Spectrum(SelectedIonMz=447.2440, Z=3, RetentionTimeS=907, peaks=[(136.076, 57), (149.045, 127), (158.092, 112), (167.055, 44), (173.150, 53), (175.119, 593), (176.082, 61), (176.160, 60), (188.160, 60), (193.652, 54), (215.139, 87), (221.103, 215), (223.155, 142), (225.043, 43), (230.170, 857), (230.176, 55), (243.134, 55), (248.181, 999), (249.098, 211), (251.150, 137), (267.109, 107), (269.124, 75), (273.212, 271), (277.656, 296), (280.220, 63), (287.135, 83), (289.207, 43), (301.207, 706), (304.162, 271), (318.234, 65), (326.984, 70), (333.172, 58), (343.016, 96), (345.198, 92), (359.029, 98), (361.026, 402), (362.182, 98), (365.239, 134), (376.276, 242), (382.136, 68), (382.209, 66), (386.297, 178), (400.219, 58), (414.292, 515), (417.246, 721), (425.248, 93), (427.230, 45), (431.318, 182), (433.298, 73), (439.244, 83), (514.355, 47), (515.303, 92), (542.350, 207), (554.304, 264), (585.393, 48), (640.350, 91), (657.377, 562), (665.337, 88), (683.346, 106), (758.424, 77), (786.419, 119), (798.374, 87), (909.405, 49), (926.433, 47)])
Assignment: [TMT6plex]-AIQDEHLER (almost certain, 99%)
Mods: a TMT 6/10/11-plex tag on the N-terminus
Mass error: +0.5 ppm
Matched intensity: 65%
Backbone bonds with an ion: 8 of 8
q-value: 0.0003
Taxon: Rattus norvegicus
Observed mass: 1338.710 Da
Annotation: y1-NH3+ = 158.09; y1+ = 175.12; int LE-CO = 215.14; int HL-CO = 223.16; intact tag = 230.17; int LE = 243.13; int EH-H2O = 249.10; int HL = 251.15; int EH = 267.11; a1+ = 273.21; y4++ = 277.66; y2-NH3+ = 287.14; b1+ = 301.21; y2+ = 304.16; y5-H2O++ = 333.17; int DEH = 382.14; a2+ = 386.30; y3-NH3+ = 400.22; b2+ = 414.29; y3+ = 417.25; a3+ = 514.36; b3+ = 542.35; y4+ = 554.30; b4-NH3+ = 640.35; b4+ = 657.38; y5-H2O+ = 665.34; y5+ = 683.35; a5+ = 758.42; b5+ = 786.42; y6+ = 798.37; y7-NH3+ = 909.41; y7+ = 926.43

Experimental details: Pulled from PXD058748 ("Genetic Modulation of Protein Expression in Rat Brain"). The biological material was derived from Rattus norvegicus. Whole brain lysed in urea, Lys-C and trypsin digestion, 11-plex or 16-plex TMT labelling, offline basic reversed-phase fractionation, acidic LC-MS/MS on Orbitrap Fusion. Conditions of this sample: material: whole brain. The digestion used trypsin. Peptides were fragmented with HCD and the spectra were recorded on Orbitrap Fusion.